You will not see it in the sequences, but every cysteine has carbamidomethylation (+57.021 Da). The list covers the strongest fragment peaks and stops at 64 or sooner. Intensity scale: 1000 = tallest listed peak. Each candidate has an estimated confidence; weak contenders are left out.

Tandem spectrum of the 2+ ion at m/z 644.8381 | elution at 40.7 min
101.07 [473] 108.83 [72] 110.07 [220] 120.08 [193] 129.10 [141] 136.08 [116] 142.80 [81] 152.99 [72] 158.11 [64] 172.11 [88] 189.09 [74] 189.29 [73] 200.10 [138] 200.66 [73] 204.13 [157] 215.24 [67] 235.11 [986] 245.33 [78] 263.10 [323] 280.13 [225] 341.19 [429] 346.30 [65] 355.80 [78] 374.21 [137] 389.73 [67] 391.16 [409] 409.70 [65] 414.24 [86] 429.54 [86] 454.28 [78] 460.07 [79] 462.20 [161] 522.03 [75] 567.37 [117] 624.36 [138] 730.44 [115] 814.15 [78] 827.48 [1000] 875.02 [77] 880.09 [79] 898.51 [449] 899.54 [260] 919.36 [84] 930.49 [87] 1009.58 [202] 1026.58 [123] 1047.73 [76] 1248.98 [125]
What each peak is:
  204.13 y2
  341.19 y3
  454.28 y4
  567.37 y5
  827.48 y7
  414.24 y7++
  898.51 y8
  1026.58 y9
  263.10 b2
  391.16 b3
  462.20 b4
  129.10 y1-H2O
  930.49 b8-H2O
  235.11 a2
  172.11 int QA-CO
  200.10 int QA
  374.21 int PYL
  101.07 imm(Q)
  110.07 imm(H)
  120.08 imm(F)
  136.08 imm(Y)
Assignment: DFQAPYLLHGK
Match confidence: almost certain
PTMs: none
Elemental formula: C61H89N15O16
Calculated monoisotopic mass: 1287.6612 Da
Error: +0.4 ppm
Intensity explained: 69%
From protein: MICOS complex subunit MIC10 (MICOS10, Q5TGZ0)
Taxon: Homo sapiens
Neutral mass: 1287.662 Da

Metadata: The sample originates from Homo sapiens. The method of fragmentation was HCD.